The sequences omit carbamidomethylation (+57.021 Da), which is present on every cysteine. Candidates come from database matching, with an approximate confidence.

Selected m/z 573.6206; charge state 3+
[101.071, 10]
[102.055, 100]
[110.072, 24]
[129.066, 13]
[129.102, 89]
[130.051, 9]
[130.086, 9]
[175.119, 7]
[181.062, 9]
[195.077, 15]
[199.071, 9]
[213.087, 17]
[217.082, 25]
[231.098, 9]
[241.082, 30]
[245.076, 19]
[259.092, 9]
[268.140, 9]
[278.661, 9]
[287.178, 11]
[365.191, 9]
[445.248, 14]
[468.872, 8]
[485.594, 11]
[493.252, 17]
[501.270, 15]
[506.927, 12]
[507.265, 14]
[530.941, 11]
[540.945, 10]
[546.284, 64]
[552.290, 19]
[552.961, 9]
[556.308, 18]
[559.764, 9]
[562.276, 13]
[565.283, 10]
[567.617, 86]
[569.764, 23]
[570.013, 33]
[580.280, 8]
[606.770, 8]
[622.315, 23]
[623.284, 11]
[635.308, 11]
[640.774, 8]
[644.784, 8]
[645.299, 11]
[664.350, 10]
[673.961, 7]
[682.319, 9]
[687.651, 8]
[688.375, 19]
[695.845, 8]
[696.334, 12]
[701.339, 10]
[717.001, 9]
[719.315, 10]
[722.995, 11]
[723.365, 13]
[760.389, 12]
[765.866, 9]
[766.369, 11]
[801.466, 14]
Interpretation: EAKM[+15.9949]NQAELDKQAAR [confident, 99%]
Mods: oxidation on M4 | Formula: C69H119N23O26S | Intensity explained: 33% | Observed mass: 1717.840 Da
Peak labels:
y1: 175.119
y4: 445.248
y5²⁺: 287.178
y6: 688.375
y7: 801.466
y9²⁺: 501.270
y11²⁺: 622.315
y12²⁺: 695.845
y13³⁺: 506.927
y5-NH3²⁺: 278.661
a1: 102.055
prec-CH4SO³⁺: 552.290
prec-H2O³⁺: 567.617
Q immonium: 101.071
y13³⁺ M+1: 507.265

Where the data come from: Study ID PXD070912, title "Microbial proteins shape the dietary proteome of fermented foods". The sample: material: tempeh; extract: SDS lysate, S-Trap tryptic peptides. Digestion: trypsin. The instrument in this experiment was Orbitrap Exploris 480; ions were fragmented by HCD.